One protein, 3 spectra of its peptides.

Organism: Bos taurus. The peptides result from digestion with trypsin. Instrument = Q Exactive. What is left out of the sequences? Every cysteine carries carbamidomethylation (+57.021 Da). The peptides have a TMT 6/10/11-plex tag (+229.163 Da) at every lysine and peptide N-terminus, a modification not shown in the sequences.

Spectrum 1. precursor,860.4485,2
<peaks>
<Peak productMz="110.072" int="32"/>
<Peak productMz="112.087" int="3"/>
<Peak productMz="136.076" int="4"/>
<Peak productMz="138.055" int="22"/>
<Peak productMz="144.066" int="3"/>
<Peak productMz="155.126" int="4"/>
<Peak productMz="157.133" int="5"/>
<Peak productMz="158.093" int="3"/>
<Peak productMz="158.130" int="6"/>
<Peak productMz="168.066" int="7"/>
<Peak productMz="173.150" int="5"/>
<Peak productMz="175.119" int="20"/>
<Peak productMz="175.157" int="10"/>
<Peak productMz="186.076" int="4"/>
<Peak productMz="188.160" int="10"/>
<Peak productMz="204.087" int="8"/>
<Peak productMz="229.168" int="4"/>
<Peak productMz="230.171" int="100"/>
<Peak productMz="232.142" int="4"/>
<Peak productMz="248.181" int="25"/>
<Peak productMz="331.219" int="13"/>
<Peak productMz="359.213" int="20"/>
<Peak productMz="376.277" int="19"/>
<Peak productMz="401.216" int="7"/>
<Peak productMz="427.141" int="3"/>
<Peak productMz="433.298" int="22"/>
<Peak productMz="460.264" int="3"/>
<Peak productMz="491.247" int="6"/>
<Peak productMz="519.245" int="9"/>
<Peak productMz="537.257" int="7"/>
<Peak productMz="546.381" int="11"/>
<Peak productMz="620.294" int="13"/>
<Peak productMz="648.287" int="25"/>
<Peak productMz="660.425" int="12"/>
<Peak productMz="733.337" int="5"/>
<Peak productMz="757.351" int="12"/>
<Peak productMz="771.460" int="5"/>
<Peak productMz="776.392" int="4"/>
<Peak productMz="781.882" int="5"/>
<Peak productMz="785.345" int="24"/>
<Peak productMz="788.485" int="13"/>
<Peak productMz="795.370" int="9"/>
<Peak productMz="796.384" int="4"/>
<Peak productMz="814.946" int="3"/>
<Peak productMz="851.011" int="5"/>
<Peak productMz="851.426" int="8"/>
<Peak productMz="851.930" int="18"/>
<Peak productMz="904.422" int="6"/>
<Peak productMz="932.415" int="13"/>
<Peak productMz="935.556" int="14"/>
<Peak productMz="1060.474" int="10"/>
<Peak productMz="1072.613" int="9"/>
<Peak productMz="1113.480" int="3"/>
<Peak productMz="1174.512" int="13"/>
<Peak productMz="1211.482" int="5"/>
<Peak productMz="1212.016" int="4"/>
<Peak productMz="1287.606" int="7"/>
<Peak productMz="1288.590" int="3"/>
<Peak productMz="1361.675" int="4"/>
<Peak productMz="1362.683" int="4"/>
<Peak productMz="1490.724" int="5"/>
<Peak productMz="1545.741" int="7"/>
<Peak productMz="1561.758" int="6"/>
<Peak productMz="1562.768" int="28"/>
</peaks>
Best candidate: ECEHFQNLGK [99%]
Interpreted peaks: 110.072 [immonium H], 230.171 [whole tag], 331.219 [a1], 359.213 [b1], 376.277 [y1], 427.141 [internal CEH], 433.298 [y2], 491.247 [a2], 519.245 [b2], 546.381 [y3], 620.294 [a3], 648.287 [b3], 660.425 [y4], 757.351 [a4], 771.460 [y5-NH3], 785.345 [b4], 788.485 [y5], 851.930 [p-NH3^2], 904.422 [a5], 932.415 [b5], 935.556 [y6], 1060.474 [b6], 1072.613 [y7], 1174.512 [b7], 1287.606 [b8], 1361.675 [y9], 1362.683 [y9 M+1]

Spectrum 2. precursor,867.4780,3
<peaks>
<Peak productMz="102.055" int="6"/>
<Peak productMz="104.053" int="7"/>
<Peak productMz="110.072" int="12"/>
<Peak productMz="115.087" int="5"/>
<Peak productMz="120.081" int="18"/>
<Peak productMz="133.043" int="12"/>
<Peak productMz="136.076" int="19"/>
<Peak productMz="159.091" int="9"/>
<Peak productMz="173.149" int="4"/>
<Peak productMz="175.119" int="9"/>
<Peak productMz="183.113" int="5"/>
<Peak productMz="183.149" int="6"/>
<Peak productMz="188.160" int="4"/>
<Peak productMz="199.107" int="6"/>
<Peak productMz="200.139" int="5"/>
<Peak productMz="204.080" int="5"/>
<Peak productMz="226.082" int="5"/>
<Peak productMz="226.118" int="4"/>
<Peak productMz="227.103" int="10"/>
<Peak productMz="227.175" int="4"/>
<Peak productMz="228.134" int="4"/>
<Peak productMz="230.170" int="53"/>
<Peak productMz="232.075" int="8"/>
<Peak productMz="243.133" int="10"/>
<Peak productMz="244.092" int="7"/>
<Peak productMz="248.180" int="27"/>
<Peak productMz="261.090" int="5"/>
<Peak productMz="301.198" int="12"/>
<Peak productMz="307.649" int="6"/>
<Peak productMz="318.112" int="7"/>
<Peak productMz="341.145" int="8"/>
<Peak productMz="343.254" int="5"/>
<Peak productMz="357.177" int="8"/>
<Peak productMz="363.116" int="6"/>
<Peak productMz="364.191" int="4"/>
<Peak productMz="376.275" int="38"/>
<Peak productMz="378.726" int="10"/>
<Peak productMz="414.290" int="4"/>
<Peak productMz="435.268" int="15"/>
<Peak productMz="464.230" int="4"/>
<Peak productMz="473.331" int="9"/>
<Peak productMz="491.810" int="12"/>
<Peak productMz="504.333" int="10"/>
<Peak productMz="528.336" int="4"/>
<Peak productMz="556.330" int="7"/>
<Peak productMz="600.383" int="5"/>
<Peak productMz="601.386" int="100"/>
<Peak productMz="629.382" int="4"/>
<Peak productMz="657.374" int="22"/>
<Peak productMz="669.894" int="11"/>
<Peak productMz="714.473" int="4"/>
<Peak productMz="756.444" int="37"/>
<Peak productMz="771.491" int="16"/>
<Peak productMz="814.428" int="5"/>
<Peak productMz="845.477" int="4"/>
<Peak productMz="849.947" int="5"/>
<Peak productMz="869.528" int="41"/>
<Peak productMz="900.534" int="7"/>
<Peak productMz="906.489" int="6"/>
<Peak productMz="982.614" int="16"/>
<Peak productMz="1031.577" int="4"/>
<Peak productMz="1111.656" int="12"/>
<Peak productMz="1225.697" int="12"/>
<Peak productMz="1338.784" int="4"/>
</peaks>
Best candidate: LANEVLLENICAMEGLPQK [99%]
Interpreted peaks: 102.055 [immonium E], 104.053 [immonium M], 133.043 [immonium C(cam)], 200.139 [internal NI-CO], 204.080 [internal CA-CO], 226.082 [internal NE-H2O], 226.118 [internal PQ], 227.175 [internal LL], 228.134 [internal NI], 230.170 [whole tag], 232.075 [internal CA], 243.133 [internal LE], 244.092 [internal NE], 261.090 [internal ME], 301.198 [y3^2], 318.112 [internal MEG], 343.254 [b1], 357.177 [internal LEN], 363.116 [internal CAM], 376.275 [y1], 414.290 [b2], 504.333 [y2], 528.336 [b3], 601.386 [y3], 629.382 [a4], 657.374 [b4], 714.473 [y4], 756.444 [b5], 771.491 [y5], 869.528 [b6], 900.534 [y6], 982.614 [b7], 1031.577 [y7], 1111.656 [b8], 1225.697 [b9], 1338.784 [b10]

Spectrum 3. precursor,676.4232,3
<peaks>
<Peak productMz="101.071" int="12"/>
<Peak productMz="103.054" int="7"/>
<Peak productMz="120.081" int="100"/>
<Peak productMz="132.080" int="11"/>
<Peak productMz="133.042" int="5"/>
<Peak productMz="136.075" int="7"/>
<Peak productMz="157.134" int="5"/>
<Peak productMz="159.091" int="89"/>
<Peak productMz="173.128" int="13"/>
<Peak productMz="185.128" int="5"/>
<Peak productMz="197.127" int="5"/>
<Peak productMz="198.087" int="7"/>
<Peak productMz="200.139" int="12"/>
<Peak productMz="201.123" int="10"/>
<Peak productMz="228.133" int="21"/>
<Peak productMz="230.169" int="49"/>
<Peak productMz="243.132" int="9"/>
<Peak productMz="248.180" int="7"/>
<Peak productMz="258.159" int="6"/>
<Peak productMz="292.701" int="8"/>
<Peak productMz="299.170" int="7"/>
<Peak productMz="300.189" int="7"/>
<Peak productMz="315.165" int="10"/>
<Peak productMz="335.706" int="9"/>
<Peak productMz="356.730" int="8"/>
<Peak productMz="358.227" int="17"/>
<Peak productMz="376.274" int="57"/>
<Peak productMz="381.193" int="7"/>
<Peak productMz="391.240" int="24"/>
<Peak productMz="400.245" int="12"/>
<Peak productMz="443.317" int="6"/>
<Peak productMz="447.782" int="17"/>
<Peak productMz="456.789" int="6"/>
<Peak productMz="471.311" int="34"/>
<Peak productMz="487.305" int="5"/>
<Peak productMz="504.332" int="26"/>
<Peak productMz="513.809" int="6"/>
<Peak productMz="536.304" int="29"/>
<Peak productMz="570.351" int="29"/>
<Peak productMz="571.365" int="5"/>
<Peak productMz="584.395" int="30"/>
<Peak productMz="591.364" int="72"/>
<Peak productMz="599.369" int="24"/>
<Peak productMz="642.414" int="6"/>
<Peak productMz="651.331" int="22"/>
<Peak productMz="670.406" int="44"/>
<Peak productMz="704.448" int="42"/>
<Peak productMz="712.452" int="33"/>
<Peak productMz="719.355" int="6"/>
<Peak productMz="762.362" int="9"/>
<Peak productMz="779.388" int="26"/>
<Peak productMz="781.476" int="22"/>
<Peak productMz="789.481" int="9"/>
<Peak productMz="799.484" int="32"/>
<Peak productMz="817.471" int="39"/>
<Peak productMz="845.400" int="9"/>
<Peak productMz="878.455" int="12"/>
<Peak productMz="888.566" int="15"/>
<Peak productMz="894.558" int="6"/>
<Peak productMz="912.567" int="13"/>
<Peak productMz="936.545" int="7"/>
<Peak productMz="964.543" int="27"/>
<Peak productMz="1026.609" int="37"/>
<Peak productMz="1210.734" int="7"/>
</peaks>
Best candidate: QILQSINIAILSQK [90%]
Interpreted peaks: 101.071 [immonium Q], 230.169 [whole tag], 299.170 [internal NIA], 315.165 [internal SIN], 358.227 [b1], 376.274 [y1], 443.317 [a2], 471.311 [b2], 487.305 [y2-NH3], 504.332 [y2], 584.395 [b3], 591.364 [y3], 704.448 [y4], 712.452 [b4], 781.476 [b5-H2O], 799.484 [b5], 888.566 [y6], 894.558 [b6-H2O], 912.567 [b6], 1026.609 [b7], 1210.734 [b9]
Probably co-isolated: AGLQAFFWVQDCK (3+), giving 536.304 [y2], 599.369 [b4], 651.331 [y3], 670.406 [b5], 779.388 [y4], 817.471 [b6], 878.455 [y5], 964.543 [b7]

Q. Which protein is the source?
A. Afamin (AFM, G3MYZ3).

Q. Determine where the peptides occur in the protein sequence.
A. LANEVLLENICAMEGLPQK (89-107), QILQSINIAILSQK (233-246), ECEHFQNLGK (415-424).

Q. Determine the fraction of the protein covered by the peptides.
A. 7%, that is 43 of 604 residues.